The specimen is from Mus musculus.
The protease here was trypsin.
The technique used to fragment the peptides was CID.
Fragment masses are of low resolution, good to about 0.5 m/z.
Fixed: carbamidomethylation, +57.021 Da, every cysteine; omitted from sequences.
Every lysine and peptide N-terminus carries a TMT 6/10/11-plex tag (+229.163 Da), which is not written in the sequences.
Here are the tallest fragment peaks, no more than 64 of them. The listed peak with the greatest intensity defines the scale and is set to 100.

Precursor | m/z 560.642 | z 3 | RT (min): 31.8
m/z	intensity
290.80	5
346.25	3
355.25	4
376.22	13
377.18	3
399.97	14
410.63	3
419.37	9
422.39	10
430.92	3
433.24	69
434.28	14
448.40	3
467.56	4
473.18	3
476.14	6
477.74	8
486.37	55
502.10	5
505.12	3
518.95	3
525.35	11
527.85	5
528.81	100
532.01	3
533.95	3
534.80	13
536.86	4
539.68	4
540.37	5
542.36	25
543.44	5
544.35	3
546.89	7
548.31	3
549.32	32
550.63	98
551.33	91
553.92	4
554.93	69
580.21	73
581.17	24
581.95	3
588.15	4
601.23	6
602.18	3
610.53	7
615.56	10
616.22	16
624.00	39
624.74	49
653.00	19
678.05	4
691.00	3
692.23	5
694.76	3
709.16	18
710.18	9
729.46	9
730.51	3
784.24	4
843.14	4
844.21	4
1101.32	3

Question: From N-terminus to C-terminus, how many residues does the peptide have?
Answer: The peptide has 11 residues.

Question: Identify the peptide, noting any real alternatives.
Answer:
* ATAQQNQEFGK [firm]

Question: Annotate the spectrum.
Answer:
| m/z | ion |
|---|---|
| 376.22 | y(1) |
| 433.24 | y(2) |
| 580.21 | y(3) |
| 709.16 | y(4) |
| 419.37 | y(5)(2+) |
| 476.14 | y(6)(2+) |
| 540.37 | y(7)(2+) |
| 473.18 | b(3) |
| 601.23 | b(4) |
| 729.46 | b(5) |
| 422.39 | b(6)(2+) |
| 486.37 | b(7)(2+) |
| 550.63 | b(8)(2+) |
| 624.74 | b(9)(2+) |
| 653.00 | b(10)(2+) |
| 615.56 | b(9)-H2O(2+) |
| 554.93 | precursor-H2O(3+) |
| 377.18 | y(1)+i |
| 434.28 | y(2)+i |
| 581.17 | y(3)+i |
| 602.18 | b(4)+i |
| 710.18 | y(4)+i |
| 730.51 | b(5)+i |